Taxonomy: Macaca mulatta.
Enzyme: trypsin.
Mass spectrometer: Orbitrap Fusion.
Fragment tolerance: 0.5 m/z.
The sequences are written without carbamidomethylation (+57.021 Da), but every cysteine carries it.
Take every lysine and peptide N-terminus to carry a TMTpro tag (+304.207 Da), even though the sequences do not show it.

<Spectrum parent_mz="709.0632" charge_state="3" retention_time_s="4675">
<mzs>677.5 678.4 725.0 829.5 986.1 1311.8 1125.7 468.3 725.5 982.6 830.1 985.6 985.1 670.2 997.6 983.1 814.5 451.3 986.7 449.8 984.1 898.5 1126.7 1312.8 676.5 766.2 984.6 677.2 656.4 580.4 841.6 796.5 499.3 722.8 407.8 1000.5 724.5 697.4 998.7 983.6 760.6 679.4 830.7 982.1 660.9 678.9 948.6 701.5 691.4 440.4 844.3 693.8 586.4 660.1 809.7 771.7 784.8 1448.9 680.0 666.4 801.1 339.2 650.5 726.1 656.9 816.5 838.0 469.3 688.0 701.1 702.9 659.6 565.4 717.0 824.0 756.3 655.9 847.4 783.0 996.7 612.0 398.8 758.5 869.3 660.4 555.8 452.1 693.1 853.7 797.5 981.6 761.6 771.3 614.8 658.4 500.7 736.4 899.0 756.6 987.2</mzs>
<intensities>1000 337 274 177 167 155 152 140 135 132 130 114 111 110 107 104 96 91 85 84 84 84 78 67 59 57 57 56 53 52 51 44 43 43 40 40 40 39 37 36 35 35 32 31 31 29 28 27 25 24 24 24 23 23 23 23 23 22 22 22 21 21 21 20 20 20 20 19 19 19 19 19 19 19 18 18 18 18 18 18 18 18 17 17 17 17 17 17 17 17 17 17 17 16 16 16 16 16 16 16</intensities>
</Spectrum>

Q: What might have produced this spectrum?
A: YPIYGVQWHPEK (confidence 0.99)

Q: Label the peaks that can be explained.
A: y(3)^2 339.2, y(4)^2 407.8, a(1) 440.4, b(5)^2 449.8, y(1) 451.3, b(1) 468.3, b(1) isotope 469.3, b(6)^2 499.3, y(2) 580.4, a(3) 650.5, b(8)^2 656.4, y(3) 677.5, y(9)^2 724.5, y(4)-H2O 796.5, y(4)-H2O isotope 797.5, y(4) 814.5, b(4) 841.6, b(5) 898.5, y(5)-H2O 982.6, b(6) 997.6, b(6) isotope 998.7, y(5) 1000.5, b(7) 1125.7, b(7) isotope 1126.7, b(8) 1311.8, b(8) isotope 1312.8, b(9) 1448.9

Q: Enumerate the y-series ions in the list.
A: y1, y2, y3, y4, y5 and y9.